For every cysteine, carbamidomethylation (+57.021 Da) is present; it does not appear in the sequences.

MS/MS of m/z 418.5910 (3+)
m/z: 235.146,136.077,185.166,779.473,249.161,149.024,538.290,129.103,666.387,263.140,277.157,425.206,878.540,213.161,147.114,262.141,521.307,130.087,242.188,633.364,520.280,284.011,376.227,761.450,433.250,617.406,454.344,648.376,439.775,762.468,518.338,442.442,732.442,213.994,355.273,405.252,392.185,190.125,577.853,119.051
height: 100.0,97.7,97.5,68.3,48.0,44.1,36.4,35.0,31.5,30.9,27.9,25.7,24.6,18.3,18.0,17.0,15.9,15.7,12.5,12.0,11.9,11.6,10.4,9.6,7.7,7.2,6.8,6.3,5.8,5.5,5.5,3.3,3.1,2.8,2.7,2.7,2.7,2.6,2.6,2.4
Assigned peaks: y1-H2O = 129.10, y1-NH3 = 130.09, Imm-Y = 136.08, y1 = 147.11, a2 = 185.17, b2 = 213.16, int. YV-CO = 235.15, int. LK = 242.19, int. LY-CO = 249.16, y2 = 262.14, int. YV = 263.14, int. LY = 277.16, int. LKL = 355.27, b3 = 376.23, int. LYD = 392.19, int. KLY = 405.25, y3 = 425.21, y7^2 = 439.78, int. VLKL = 454.34, int. LKLY = 518.34, y4-H2O = 520.28, y8^2 = 521.31, y4 = 538.29, y9^2 = 577.85, y5-H2O = 648.38, y5 = 666.39, y6 = 779.47, y7 = 878.54
Potential peptides:
#1 VLYVLKLYDK (confidence 99%)
Modified residues: none | Chemical formula: C62H100N12O15 | Mass error: +6.4 ppm | Species: Homo sapiens | Residues the ladder does not order: none

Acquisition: In terms of species, the sample is from Homo sapiens. Protein cleavage by trypsin. Fragmentation method: HCD.